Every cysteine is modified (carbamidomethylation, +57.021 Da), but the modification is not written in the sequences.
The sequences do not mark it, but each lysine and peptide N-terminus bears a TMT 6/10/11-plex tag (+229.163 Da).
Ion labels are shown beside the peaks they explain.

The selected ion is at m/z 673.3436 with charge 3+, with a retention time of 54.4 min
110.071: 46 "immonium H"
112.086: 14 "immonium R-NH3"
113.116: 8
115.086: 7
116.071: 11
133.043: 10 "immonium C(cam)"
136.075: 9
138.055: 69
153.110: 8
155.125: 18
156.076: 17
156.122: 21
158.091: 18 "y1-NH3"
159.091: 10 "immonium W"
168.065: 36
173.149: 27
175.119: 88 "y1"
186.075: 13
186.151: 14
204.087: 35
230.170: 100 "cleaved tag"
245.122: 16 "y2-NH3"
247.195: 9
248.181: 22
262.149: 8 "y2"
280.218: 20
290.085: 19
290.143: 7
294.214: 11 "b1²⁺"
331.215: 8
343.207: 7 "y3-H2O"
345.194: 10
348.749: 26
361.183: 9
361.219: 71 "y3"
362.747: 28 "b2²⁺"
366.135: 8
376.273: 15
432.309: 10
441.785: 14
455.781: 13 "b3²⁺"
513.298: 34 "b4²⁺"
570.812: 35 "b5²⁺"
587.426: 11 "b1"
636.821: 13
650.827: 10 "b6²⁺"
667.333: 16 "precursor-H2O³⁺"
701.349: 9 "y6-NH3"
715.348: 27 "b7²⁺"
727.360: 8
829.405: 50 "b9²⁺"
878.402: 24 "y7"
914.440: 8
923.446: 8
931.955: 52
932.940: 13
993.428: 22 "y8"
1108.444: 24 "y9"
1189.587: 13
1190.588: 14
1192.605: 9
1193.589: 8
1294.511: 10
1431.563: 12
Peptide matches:
1. KHWDDCELN[+0.9840]VSR (prob. 99%)
Elemental formula: C81[13C]8H138N22[15N]2O27S | Theoretical neutral mass: 2017.0093 Da | Precursor error: -0.2 ppm | Matched intensity: 52% | Bond coverage: 10 of 11 | Residues whose order the peaks leave open: L8-N9

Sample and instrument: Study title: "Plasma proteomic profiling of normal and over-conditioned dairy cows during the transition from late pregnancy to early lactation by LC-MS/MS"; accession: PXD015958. The material is from Bos taurus. The study asks how the plasma proteome of dairy cows changes during the transition from late pregnancy to early lactation, and whether it differs between over-conditioned (high body condition score) and normal cows. Plasma from 5 cows per group at days -49, +7 and +21 relative to calving was measured by TMT 10plex quantitative proteomics, with a pooled internal standard in each plex. Experimental condition: strain: Holstein; material: blood plasma. Proteins were digested with trypsin. What were the spectra measured on? Q Exactive Plus.